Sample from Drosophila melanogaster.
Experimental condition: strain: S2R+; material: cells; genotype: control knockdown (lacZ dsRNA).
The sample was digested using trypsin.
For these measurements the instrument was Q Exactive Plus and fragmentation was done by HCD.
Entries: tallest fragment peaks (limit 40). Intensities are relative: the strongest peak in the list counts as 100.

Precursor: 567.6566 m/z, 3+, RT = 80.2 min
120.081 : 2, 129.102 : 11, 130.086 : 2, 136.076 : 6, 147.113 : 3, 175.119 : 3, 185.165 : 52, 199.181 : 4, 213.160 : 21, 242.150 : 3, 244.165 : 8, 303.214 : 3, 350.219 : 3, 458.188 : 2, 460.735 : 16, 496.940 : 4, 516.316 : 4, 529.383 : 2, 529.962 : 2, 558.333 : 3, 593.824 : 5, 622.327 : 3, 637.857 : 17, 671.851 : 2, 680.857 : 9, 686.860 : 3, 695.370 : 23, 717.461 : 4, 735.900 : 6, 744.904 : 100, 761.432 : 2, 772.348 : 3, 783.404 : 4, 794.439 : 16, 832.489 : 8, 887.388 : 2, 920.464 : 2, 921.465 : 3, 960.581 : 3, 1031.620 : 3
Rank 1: LVVDNEAKDSTLIRK
Confidence in the match: almost certain
Alternative assignments: none close
Mods: none; Precursor error: +0.7 ppm; Share of listed intensity explained: 77%; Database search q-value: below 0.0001; Protein match: Nuclear pore complex protein Nup160 homolog (Nup160, Q9VKJ3); Protein positions: 1258-1272; Order not fixed by the main ion series: N5-E6, S10-T11
Explained peaks:
- 744.904: y13^2+
- 185.165: a2
- 695.370: y12^2+
- 213.160: b2
- 637.857: y11^2+
- 794.439: y14^2+
- 129.102: y1-18
- 832.489: y7
- 735.900: y13-18^2+
- 717.461: y6
- 516.316: y9^2+
- 496.940: y13^3+
- 960.581: y8
- 147.113: y1
- 1031.620: y9
- 686.860: y12-17^2+
- 303.214: y2
- 130.086: y1-17
- 458.188: internal VDNE
- 529.383: y4
- 529.962: y14^3+